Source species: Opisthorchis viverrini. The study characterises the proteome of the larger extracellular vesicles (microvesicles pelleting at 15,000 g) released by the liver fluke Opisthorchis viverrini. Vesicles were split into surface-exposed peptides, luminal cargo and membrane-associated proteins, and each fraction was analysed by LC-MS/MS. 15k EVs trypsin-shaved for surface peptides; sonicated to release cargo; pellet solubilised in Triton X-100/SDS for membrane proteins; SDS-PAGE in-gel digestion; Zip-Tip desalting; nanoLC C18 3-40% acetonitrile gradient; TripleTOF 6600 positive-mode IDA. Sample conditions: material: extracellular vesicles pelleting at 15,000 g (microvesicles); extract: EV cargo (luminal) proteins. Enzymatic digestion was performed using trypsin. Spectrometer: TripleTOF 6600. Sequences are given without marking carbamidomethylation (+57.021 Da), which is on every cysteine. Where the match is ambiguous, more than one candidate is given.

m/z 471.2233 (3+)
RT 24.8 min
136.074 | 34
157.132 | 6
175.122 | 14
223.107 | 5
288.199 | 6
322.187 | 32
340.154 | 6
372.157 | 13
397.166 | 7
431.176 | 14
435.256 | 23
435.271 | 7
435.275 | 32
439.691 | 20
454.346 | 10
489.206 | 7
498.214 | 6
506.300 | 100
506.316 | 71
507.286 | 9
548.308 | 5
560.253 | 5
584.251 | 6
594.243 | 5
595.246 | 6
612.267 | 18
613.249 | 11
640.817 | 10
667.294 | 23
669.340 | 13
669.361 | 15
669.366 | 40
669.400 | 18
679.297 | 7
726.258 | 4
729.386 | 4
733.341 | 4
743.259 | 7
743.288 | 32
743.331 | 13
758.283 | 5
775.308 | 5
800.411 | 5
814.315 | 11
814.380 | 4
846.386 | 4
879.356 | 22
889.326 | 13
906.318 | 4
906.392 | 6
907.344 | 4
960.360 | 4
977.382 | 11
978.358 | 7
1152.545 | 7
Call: MQHTNMYAIFR
Chance of being right: 0.99
Alternatives: none
Chemical formula: C62H94N18O16S2; Mass error: -4.0 ppm; Intensity explained: 44%; Bonds covered: 10 of 10; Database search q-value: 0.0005; Residues the ladder does not order: none
Fragment assignments: Y immonium = 136.074; y1 = 175.122; y2 = 322.187; b6(2+) = 372.157; b3 = 397.166; y3 = 435.271; b8(2+) = 489.206; b4 = 498.214; y4 = 506.316; b5-H2O = 594.243; b5 = 612.267; y10(2+) = 640.817; y5 = 669.366; b6-NH3 = 726.258; b6 = 743.288; y6 = 800.411; b7-NH3 = 889.326; b8-NH3 = 960.360; b8 = 977.382; y9 = 1152.545